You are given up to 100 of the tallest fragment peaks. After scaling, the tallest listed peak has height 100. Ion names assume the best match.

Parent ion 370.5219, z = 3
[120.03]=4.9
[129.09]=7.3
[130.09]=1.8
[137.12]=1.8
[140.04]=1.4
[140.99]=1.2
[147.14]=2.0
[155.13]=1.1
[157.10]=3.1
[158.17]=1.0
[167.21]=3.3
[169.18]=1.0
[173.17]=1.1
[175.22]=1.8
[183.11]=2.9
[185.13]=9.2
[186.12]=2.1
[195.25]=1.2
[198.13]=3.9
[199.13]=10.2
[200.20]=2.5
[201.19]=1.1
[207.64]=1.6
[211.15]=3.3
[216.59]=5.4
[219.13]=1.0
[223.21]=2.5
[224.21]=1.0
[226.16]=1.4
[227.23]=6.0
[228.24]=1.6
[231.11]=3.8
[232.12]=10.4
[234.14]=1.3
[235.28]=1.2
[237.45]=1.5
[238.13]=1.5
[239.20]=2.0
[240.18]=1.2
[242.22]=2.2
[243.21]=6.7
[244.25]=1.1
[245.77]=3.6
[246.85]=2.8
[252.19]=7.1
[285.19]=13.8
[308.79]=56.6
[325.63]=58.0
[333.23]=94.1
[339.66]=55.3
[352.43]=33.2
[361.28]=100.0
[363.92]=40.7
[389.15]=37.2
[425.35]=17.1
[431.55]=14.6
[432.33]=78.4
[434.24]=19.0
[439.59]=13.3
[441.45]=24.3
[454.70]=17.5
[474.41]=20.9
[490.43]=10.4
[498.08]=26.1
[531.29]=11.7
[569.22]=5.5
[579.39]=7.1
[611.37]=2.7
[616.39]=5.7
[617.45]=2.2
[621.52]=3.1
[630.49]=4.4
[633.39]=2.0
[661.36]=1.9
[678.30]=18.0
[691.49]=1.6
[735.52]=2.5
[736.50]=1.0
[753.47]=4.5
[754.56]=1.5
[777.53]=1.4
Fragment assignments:
* 333.23 = y3
* 432.33 = y4
* 339.66 = b5^2
* 389.15 = b6^2
* 498.08 = y8^2
* 434.24 = y7^2
* 678.30 = b5
* 425.35 = y7-H2O^2
* 439.59 = b7^2
* 531.29 = b4
* 232.12 = y2
* 579.39 = y5
* 243.21 = b2
* 216.59 = y4^2
* 120.03 = imm. F
* 167.21 = y3^2
* 157.10 = y1-H2O
Call: [Carbamidomethyl]-GKQC[Carbamidomethyl]FVTGR
ID confidence: 80%
Other candidates: -
Neutral mass: 1108.544 Da

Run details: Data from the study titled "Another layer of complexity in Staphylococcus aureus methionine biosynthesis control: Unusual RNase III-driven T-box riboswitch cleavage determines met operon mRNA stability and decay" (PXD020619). Organism: Staphylococcus aureus subsp. aureus str. Newman. Experimental condition: strain: Newman; material: cells; medium: chemically defined medium without methionine; treatment: methionine addition after methionine deprivation; dose: 10 mM methionine. Enzyme: trypsin. Fragment masses are of low resolution, good to about 0.5 m/z.